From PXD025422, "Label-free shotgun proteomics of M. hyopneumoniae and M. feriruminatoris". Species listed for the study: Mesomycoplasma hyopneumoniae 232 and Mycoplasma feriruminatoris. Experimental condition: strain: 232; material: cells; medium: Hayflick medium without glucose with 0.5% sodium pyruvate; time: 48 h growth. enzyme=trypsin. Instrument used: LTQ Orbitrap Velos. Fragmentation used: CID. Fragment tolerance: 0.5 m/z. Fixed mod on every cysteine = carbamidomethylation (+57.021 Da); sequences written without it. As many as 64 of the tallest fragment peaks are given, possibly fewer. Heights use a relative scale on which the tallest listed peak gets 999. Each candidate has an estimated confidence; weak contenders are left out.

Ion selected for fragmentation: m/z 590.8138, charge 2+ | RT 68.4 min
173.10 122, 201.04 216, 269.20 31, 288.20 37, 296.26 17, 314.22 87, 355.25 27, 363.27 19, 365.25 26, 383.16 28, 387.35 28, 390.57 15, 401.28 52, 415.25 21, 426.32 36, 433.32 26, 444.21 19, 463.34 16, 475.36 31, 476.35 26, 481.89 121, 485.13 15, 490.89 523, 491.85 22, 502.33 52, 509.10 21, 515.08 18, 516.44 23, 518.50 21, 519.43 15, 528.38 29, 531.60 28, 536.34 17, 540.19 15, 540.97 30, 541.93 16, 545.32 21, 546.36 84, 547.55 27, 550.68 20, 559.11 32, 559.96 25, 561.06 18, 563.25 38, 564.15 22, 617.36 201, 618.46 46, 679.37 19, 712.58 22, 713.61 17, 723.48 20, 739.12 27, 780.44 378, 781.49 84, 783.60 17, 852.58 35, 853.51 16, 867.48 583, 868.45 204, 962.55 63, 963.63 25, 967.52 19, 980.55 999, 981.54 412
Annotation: 173.10 a2; 201.04 b2; 288.20 y2; 296.26 b3-H2O; 314.22 b3; 383.16 b4-H2O; 387.35 y3; 401.28 b4; 481.89 y8-H2O(2+); 490.89 y8(2+); 502.33 y4; 546.36 b5-H2O; 547.55 b5-H2O isotope; 617.36 y5; 618.46 y5 isotope; 679.37 b6; 780.44 y6; 781.49 y6 isotope; 867.48 y7; 868.45 y7 isotope; 962.55 y8-H2O; 963.63 y8-H2O isotope; 980.55 y8; 981.54 y8 isotope
Shortlist:
- TVLSYDDVIR (0.99)
Chemical formula: C52H85N13O18
Monoisotopic mass: 1179.6136 Da
Share of listed intensity explained: 83%
Bond coverage: 7 of 9
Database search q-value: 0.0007
Source protein: Protein translocase subunit SecA (secA, Q601A7)
Protein's organism: Mesomycoplasma hyopneumoniae
Order taken from the database: T1-V2, I9-R10